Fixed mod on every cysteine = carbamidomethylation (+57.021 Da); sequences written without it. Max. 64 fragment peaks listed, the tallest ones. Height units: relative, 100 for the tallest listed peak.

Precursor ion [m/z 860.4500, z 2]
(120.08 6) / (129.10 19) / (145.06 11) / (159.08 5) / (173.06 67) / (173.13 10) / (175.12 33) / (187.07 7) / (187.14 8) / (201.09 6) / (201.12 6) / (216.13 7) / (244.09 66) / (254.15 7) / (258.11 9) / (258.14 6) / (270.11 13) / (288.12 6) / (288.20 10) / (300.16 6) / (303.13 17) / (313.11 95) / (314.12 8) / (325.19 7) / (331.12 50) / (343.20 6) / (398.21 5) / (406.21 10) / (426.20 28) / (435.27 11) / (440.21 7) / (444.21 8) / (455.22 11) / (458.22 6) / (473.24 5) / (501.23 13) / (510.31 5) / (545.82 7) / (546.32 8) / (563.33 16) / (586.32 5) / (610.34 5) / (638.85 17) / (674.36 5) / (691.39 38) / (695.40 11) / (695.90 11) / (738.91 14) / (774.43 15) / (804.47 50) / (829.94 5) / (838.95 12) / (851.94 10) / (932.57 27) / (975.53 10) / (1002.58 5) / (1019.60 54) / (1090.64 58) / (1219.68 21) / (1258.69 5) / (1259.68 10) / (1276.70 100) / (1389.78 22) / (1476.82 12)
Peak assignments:
y1: 175.12
y2: 288.20
y3: 435.27
y4: 563.33
y5: 691.39
y6: 804.47
y7: 932.57
y8: 1019.60
y8++: 510.31
y9: 1090.64
y9++: 545.82
y10: 1219.68
y10++: 610.34
y11: 1276.70
y11++: 638.85
y12: 1389.78
y12++: 695.40
y13: 1476.82
y13++: 738.91
y14++: 774.43
b1: 173.06
b2: 244.09
b3: 331.12
b4: 444.21
b5: 501.23
y5-NH3: 674.36
y8-NH3: 1002.58
y11-H2O: 1258.69
y11-NH3: 1259.68
b3-H2O: 313.11
b4-H2O: 426.20
a1: 145.06
a3: 303.13
a5: 473.24
prec-NH3++: 851.94
int(AS): 159.08
int(SL-CO): 173.13
int(GE): 187.07
int(EA): 201.09
int(SL): 201.12
int(SK): 216.13
int(GEA): 258.11
int(SLG): 258.14
int(EAS-H2O): 270.11
int(EAS): 288.12
int(LGE): 300.16
imm. F: 120.08
y9++ isotope: 546.32
y12++ isotope: 695.90
Best hit: [Carbamyl]-EASLGEASKLQQFLR (confidence 0.90)
Modified residues: carbamylation on the N-terminus | Elemental formula: C74H122N22O25 | Bond coverage: 14 of 14 | Source protein: Spectrin beta chain, non-erythrocytic 1 (SPTBN1, Q01082) | Location: 1055-1069 | Taxon: Homo sapiens | Measured neutral mass: 1718.885 Da

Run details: The specimen is from Homo sapiens. The sample: material: lung tissue; clinical group: adjacent non-tumor lung; method: label-free LC-MS/MS, Q Exactive, basic reversed-phase fractionation; fraction: bRPLC fraction 01. The digest was prepared with trypsin. Fragmentation used: HCD.